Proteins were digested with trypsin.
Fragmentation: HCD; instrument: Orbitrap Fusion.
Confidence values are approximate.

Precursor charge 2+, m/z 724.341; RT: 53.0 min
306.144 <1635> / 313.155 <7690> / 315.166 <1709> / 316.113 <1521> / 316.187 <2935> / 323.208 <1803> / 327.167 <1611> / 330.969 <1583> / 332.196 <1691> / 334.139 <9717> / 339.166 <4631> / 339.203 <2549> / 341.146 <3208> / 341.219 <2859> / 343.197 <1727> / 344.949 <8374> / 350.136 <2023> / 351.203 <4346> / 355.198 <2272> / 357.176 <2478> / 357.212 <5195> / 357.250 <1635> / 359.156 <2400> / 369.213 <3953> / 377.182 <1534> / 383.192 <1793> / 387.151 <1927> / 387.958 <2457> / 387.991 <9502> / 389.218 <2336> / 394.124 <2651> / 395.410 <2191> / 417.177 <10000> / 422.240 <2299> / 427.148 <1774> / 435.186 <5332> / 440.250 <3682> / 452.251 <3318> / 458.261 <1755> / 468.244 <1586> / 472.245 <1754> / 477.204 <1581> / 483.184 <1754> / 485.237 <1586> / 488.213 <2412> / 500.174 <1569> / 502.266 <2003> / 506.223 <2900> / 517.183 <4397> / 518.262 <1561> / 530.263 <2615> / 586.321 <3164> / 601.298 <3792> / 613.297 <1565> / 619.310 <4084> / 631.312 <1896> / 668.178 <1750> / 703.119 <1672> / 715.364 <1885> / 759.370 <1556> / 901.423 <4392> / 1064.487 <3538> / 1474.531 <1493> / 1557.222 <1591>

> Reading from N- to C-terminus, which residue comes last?
Phenylalanine, symbol F.

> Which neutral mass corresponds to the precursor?
Taking the proton mass 1.00728 off the m/z and then multiplying by 2 gives 1446.667 Da.

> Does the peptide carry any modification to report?
No reportable modification.

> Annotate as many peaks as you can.
313.155 is y2 +FF | 357.212 is b3 +DKI | 458.261 is b4 +T | 586.321 is b5 +Q | 715.364 is b6 +E | 901.423 is b8 +EG | 1064.487 is b9 +Y | 339.203 is b3-H2O | 440.250 is b4-H2O

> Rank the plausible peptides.
DKITQEEGYAFF
Est. probability: 0.99

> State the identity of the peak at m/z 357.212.
Peak m/z 357.212 -> b3: the first 3 residues (DKI), charge 1+.

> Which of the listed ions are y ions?
y2.

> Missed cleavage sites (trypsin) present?
No cut occurred after K2, so the count is 1.

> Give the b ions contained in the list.
b3, b4, b5, b6, b8 and b9.